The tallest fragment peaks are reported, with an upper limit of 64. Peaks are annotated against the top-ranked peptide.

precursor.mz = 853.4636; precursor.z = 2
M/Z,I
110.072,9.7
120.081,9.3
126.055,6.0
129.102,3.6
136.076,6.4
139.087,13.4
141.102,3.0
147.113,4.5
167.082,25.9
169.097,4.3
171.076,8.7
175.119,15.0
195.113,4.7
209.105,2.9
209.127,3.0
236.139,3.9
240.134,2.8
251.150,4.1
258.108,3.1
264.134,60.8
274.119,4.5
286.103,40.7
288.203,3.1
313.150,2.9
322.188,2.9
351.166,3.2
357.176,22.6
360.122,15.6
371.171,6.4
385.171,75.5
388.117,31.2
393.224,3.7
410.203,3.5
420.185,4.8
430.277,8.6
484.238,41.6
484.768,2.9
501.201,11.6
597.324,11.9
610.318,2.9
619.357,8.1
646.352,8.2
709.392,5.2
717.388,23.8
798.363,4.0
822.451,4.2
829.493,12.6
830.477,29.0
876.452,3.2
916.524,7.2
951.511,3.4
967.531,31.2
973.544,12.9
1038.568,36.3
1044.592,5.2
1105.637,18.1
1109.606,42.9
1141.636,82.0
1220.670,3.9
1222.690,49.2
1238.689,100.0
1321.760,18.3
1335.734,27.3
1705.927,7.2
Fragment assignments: 175.119 (y1), 288.203 (y2), 430.277 (y4), 646.352 (y6), 717.388 (y7), 830.477 (y8), 967.531 (y9), 1038.568 (y10), 1109.606 (y11), 1222.690 (y12), 1321.760 (y13), 171.076 (b2), 286.103 (b3), 385.171 (b4), 484.238 (b5), 597.324 (b6), 876.452 (b9), 258.108 (a3), 357.176 (a4), 1705.927 (prec), 209.105 (int AH), 251.150 (int HL), 322.188 (int AHL), 393.224 (int LAAH), 110.072 (imm(H))
Matches:
* (fo)-AADVVLAAHLASEAALR (prob. 90%)
PTMs: formylation on the N-terminus | Chemical formula: C74H124N22O24 | Theoretical neutral mass: 1704.9159 Da | Precursor mass error: -1.9 ppm | Explained intensity: 48% | Backbone bonds with an ion: 13 of 16 | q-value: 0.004 | From protein: Proliferation-associated protein 2G4 (LOC118268095, A0A2H1WJA6) | Taxon: Spodoptera frugiperda | Order taken from the database: A1-A2, S12-E13

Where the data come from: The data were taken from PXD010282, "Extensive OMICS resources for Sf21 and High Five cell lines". The study covers Spodoptera frugiperda and Trichoplusia ni. Peptides were produced with trypsin as the protease. Multiply charged fragments may be listed at their singly charged m/z, since the data were charge-deconvoluted.